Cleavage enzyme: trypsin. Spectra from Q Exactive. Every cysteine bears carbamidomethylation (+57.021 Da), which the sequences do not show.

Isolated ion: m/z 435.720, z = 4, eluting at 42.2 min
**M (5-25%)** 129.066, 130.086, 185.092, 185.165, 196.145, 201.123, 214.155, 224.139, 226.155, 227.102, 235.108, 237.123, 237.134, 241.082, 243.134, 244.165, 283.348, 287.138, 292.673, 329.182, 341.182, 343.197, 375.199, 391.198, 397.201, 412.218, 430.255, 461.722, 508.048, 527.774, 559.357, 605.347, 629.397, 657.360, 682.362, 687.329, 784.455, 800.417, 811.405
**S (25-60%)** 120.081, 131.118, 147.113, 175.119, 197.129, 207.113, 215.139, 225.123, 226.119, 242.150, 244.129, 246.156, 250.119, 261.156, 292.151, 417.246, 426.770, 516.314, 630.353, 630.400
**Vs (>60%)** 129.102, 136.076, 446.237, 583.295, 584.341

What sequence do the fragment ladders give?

From precursor m/z 435.720 and charge 4+, the neutral mass comes to 1738.851 Da.

From the C-terminus, the y series, with water plus one proton (19.018) as its origin:
y1 175.119: +156.101 = R
y2 246.156: +71.037 = A
y3 375.199: +129.043 = E
y4 446.237: +71.038 = A
y5 583.295: +137.058 = H
y6 682.362: +99.067 = V
y7 811.405: +129.043 = E
From the final y ion to the full peptide (MH+): 928.45 = a gap, left open

The b series goes from the N-terminus, and its starting value is a proton (1.007):
b2 244.129: +243.122 = a gap that fits D + K, or R + S (order open)
b3 343.197: +99.068 = V
b 687.329: +344.132 = a gap, left open
b 800.417: +113.088 = L/I

From b 800.417, y 811.405 and the neutral mass: 129.04 = E

Reading, N- to C-terminus: [gap 243.122]V[gap 344.132]LEEVHAEAR (unresolved stretches are given as masses). Any L could be I.

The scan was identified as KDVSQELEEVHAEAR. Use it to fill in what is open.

The gap of 243.122 is KD, calculated 243.122.
The gap of 344.132 is SQE, calculated 344.133.
Its calculated mass is 1738.849 Da, and the precursor gives 1738.851.

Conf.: 99%
Fragment annotation: 175.119 y1; 246.156 y2; 375.199 y3; 446.237 y4; 583.295 y5; 292.151 y5 2+; 682.362 y6; 811.405 y7; 244.129 b2; 343.197 b3; 687.329 b6; 800.417 b7; 397.201 y7-H2O 2+; 461.722 y8-H2O 2+; 226.119 b2-H2O; 227.102 b2-NH3; 412.218 b4-H2O